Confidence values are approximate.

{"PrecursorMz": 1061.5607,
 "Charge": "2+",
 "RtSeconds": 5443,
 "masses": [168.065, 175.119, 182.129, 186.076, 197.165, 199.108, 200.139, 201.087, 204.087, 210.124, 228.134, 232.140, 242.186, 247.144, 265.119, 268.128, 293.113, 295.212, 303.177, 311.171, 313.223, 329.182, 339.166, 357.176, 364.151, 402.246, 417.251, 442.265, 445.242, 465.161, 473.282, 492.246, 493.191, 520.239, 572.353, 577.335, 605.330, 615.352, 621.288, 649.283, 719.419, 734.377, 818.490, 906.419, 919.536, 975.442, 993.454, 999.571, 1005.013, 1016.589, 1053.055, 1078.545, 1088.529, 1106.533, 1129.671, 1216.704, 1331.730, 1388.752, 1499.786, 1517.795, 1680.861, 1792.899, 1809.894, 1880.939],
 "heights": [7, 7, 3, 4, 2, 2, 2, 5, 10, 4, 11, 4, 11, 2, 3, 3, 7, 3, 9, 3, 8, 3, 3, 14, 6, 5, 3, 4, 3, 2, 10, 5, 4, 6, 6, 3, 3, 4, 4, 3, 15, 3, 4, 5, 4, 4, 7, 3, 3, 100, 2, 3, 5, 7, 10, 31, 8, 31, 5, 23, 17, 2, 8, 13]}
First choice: IKAEYEGDSIPTVFVAVAGR
Certainty: 99%
Close rivals: -
Mods: none
Molecular formula: C96H152N24O30
Theoretical neutral mass: 2121.1106 Da
Precursor mass error: -1.8 ppm
Intensity explained: 87%
Backbone bonds with an ion: 19 of 19
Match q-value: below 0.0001
Measured neutral mass: 2121.107 Da
Residues whose order the peaks leave open: none
Explained peaks: 1016.59 [y10]; 1388.75 [y14]; 1216.70 [y12]; 1517.80 [y15]; 1680.86 [y16]; 719.42 [y7]; 1880.94 [y18]; 228.13 [internal-VAG]; 242.19 [b2]; 1129.67 [y11]; 473.28 [y5]; 303.18 [y3]; 1809.89 [y17]; 1331.73 [y13]; 313.22 [b3]; 1106.53 [b10]; 175.12 [y1]; 293.11 [internal-EY]; 993.45 [b9]; 572.35 [y6]; 364.15 [internal-AEY]; 906.42 [b8]; 201.09 [internal-AE]; 1088.53 [b10-H2O]; 402.25 [y4]; 1499.79 [y15-H2O]; 492.25 [internal-KAEY]; 442.27 [b4]; 975.44 [b9-H2O]; 493.19 [internal-AEYE]; 232.14 [y2]; 615.35 [internal-PTVFVA]; 919.54 [y9]; 818.49 [y8]; 329.18 [internal-KAE]; 734.38 [b6]; 605.33 [b5]; 1078.55 [a10]; 311.17 [internal-KAE-H2O]; 445.24 [internal-PTVF]; 295.21 [b3-H2O]; 1005.01 [y19^2]; 265.12 [internal-EY-CO]; 417.25 [internal-VFVA]; 577.34 [a5]; 465.16 [internal-YEGD]; 199.11 [internal-PT]; 1053.06 [precursor-NH3^2]; 200.14 [internal-KA]; 247.14 [internal-VF]

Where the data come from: Sample species: Equus caballus. Digestion of the proteins employed trypsin. Tandem mass spectra were obtained by HCD.